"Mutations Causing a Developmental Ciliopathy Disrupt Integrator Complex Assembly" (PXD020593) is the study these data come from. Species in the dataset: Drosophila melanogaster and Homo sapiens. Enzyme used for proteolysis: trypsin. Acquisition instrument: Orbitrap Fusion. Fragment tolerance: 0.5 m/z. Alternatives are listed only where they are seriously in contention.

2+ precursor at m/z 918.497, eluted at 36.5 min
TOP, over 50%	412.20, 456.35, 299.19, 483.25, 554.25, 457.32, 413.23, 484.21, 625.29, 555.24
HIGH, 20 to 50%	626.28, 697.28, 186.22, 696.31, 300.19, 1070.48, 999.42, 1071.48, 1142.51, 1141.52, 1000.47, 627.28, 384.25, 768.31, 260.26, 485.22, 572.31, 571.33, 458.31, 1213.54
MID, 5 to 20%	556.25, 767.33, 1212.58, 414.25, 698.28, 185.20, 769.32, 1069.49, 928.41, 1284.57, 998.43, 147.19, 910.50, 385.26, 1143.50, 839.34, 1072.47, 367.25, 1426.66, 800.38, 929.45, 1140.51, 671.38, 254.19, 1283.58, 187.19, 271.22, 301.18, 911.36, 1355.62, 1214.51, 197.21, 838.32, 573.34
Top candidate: (+42.01)-AANIAAAAAAAQEVDPVLK (almost certain, 99%)
Theoretical neutral mass: 1834.9789 Da
Explained intensity: 41%
Cleavages seen: 13 of 18
Protein match: Integrator complex subunit 12 (IntS12, Q9VBB3)
Position in protein: 2-20
Taxon: Drosophila melanogaster
Precursor neutral mass: 1834.979 Da
Order not fixed by the main ion series: A1-A2, A11-V14, P16-V17
Interpreted peaks:
147.19: y(1)
185.20: b(2)
260.26: y(2)
271.22: a(3)
299.19: b(3)
384.25: a(4)
412.20: b(4)
456.35: y(4)
483.25: b(5)
554.25: b(6)
571.33: y(5)
625.29: b(7)
696.31: b(8)
767.33: b(9)
838.32: b(10)
998.43: y(9)
1069.49: y(10)
1140.51: y(11)